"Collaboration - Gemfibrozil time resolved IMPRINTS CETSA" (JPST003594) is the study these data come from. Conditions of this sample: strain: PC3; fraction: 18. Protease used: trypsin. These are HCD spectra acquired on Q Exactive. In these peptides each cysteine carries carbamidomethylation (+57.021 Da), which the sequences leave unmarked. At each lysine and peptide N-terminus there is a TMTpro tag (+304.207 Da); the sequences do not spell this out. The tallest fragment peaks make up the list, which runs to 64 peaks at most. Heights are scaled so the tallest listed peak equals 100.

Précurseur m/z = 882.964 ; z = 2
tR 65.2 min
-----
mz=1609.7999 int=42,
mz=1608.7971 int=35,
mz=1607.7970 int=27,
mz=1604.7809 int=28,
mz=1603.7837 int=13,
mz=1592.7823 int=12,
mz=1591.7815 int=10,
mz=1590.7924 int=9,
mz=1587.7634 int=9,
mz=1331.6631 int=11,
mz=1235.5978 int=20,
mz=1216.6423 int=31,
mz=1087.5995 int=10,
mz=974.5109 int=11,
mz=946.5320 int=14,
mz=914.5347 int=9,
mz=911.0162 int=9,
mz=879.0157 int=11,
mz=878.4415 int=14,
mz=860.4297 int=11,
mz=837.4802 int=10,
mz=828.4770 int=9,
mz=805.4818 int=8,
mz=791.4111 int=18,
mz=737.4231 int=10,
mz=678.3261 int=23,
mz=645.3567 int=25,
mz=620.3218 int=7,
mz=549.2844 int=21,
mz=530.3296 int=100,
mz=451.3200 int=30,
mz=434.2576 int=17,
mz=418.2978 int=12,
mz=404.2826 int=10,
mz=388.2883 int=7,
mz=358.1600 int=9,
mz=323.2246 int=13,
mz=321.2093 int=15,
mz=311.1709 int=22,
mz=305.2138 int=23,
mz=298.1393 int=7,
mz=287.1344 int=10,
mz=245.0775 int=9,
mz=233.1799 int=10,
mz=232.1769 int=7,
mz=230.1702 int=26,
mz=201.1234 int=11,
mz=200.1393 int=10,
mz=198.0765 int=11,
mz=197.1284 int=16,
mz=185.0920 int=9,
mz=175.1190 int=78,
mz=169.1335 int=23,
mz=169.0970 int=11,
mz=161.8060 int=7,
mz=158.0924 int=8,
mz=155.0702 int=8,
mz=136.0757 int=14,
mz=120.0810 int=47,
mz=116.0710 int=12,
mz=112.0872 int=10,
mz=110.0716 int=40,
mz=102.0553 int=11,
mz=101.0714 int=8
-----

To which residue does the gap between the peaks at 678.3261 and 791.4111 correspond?
A residue mass of 113.0841, that of leucine or isoleucine (L/I), matches the observed gap of 113.0850.

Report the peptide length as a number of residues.
Residue count: 12.

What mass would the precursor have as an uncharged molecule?
First m/z − 1.00728, then × 2: 1763.913 Da.

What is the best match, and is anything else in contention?
EDEISLEDLIER
Probability: 99%
Lower-ranked matches: none

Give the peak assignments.
* 530.3296 = y4
* 175.1190 = y1
* 1216.6423 = y10
* 645.3567 = y5
* 305.2138 = tag ion
* 678.3261 = b3
* 549.2844 = b2
* 1235.5978 = b8
* 791.4111 = b4
* 434.2576 = b1
* 878.4415 = b5
* 860.4297 = b5-H2O
* 974.5109 = y8
* 1331.6631 = y11
* 102.0553 = imm E
* 1087.5995 = y9
* 112.0872 = imm R-NH3
* 287.1344 = y2-NH3
* 358.1600 = int DEI
* 158.0924 = y1-NH3